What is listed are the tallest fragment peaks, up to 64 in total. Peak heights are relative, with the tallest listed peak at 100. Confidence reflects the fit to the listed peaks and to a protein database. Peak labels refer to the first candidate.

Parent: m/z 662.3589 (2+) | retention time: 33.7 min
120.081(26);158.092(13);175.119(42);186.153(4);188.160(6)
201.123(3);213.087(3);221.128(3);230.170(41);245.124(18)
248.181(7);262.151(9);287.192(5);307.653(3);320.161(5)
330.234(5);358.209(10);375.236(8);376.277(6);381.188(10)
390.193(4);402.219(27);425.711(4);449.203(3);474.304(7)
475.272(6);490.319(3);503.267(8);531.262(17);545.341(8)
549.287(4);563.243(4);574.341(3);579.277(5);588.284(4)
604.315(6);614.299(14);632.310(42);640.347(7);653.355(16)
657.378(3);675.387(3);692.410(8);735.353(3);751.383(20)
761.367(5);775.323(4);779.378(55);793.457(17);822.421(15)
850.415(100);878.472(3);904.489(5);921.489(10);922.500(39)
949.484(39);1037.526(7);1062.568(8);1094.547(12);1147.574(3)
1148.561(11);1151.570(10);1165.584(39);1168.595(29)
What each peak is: 175.119 is y1 +R | 262.151 is y2 +S | 375.236 is y3 +L | 474.304 is y4 +V | 545.341 is y5 +A | 692.410 is y6 +F | 793.457 is y7 +T | 922.500 is y8 +E | 1037.526 is y9 +D | 287.192 is b1 +(tmt)-G | 402.219 is b2 +D | 531.262 is b3 +E | 632.310 is b4 +T | 779.378 is b5 +F | 850.415 is b6 +A | 949.484 is b7 +V | 1062.568 is b8 +L | 158.092 is y1-NH3 | 245.124 is y2-NH3 | 358.209 is y3-NH3 | 675.387 is y6-NH3 | 904.489 is y8-H2O | 614.299 is b4-H2O | 761.367 is b5-H2O | 503.267 is a3 | 604.315 is a4 | 751.383 is a5 | 822.421 is a6 | 921.489 is a7 | 653.355 is prec-H2O++ | 201.123 is int. LS | 320.161 is int. TFA | 449.203 is int. ETFA | 120.081 is immonium F | 230.170 is whole tag
Peptide matches:
* (tmt)-GDETFAVLSR (prob. 0.99)
Molecular formula: C55[13C]4H95N14[15N]O19 | Error: -0.1 ppm | Explained intensity: 76% | Backbone bonds with an ion: 9 of 9 | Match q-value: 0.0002 | Observed mass: 1322.703 Da | Order taken from the database: none

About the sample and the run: The sample was prepared from Rattus norvegicus. Whole brain lysed in urea, Lys-C and trypsin digestion, 11-plex or 16-plex TMT labelling, offline basic reversed-phase fractionation, acidic LC-MS/MS on Orbitrap Fusion. Proteolytic enzyme: trypsin. These are HCD spectra acquired on Orbitrap Fusion.